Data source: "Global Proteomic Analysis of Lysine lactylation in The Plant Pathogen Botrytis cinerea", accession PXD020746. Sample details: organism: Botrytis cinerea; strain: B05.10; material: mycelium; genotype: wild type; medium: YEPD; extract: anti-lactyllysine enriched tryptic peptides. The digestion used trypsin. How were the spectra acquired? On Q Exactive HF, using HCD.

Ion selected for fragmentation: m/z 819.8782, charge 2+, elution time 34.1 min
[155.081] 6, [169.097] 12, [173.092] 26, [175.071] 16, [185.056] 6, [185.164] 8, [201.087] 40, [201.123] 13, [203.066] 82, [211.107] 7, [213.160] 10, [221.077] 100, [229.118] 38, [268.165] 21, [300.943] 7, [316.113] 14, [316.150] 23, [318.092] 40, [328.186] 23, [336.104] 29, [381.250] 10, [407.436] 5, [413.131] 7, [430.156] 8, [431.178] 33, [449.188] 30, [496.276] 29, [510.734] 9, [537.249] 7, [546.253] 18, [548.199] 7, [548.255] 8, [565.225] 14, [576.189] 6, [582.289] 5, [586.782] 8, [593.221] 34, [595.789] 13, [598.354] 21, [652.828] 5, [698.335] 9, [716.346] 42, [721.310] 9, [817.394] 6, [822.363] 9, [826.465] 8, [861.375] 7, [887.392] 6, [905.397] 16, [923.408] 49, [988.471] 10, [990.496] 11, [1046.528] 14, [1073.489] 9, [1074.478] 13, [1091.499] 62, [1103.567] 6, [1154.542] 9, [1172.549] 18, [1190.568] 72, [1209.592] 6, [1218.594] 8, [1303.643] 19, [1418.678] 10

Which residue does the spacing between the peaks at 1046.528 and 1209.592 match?
The gap is 163.064, which matches tyrosine (Y), residue mass 163.063.

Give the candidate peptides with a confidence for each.
  AEDNYKTTPAVLDSD (near certain)

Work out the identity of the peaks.
169.097,int(PA)
173.092,a2
185.164,int(VL-CO)
201.087,b2
201.123,int(LD-CO)
203.066,y2-H2O
213.160,int(VL)
221.077,y2
229.118,int(LD)
268.165,int(PAV)
316.113,b3
316.150,int(LDS)
318.092,y3-H2O
328.186,int(VLD)
336.104,y3
381.250,int(PAVL)
413.131,b4-NH3
430.156,b4
431.178,y4-H2O
449.188,y4
496.276,int(PAVLD)
510.734,b9++
537.249,b10-H2O++
546.253,b10++
548.255,y5
565.225,a5
576.189,b5-NH3
586.782,b11-H2O++
593.221,b5
595.789,b11++
698.335,y7-H2O
716.346,y7
721.310,b6
817.394,y8
822.363,b7
905.397,b8-H2O
923.408,b8
1046.528,y10
1073.489,b10-H2O
1074.478,b10-NH3
1091.499,b10
1172.549,b11-H2O
1190.568,b11
1209.592,y11
1303.643,b12
1418.678,b13

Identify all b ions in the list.
b2, b3, b4, b5, b6, b7, b8, b9, b10, b11, b12 and b13.